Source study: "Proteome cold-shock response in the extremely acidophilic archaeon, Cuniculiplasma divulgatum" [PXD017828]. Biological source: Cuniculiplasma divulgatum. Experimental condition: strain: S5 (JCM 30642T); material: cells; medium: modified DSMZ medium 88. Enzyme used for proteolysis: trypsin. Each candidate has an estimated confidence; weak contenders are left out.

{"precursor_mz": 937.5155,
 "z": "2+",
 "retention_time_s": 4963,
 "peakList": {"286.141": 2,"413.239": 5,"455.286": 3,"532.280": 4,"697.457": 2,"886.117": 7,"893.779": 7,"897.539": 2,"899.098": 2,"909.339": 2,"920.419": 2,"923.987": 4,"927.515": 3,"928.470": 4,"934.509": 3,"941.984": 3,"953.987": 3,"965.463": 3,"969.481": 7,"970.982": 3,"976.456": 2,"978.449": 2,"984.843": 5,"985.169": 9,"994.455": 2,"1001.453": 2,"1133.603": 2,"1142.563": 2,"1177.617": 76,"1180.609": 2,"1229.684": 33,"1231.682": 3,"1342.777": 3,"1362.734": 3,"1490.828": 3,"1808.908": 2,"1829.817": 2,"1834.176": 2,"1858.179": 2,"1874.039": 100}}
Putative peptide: GDIVFLPDTVTEILVSR, 60%
Assigned peaks:
1229.68,y11
532.28,b5
1342.78,y12
286.14,b3